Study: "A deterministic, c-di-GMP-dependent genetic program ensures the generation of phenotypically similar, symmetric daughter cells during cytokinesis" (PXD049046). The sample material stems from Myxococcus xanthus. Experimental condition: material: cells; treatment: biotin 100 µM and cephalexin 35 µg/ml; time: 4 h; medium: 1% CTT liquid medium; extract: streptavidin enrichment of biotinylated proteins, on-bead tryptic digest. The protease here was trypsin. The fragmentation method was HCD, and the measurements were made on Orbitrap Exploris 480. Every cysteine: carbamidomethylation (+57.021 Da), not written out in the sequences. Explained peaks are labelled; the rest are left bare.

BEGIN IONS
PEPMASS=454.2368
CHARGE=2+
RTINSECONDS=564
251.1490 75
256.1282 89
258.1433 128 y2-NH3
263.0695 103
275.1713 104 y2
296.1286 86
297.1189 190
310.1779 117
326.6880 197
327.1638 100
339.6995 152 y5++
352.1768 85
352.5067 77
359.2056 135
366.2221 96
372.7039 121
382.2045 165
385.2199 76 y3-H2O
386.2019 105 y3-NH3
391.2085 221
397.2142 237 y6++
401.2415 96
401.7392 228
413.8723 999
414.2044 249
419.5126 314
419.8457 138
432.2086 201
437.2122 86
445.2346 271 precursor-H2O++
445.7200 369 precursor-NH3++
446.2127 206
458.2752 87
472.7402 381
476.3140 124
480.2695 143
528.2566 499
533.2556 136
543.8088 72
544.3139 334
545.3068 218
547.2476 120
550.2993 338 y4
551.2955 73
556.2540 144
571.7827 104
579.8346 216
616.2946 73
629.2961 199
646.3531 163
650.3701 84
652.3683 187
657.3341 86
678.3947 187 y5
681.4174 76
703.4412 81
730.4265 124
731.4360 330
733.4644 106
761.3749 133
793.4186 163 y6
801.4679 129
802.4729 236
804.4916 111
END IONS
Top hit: NDKFQQK
Confidence: 0.95
PTMs: none; Formula: C39H62N12O13; Calculated mass: 906.4559 Da; Precursor error: +3.4 ppm; Explained intensity: 19%; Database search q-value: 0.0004; Precursor neutral mass: 906.459 Da; Cleavage: one end was not made by the enzyme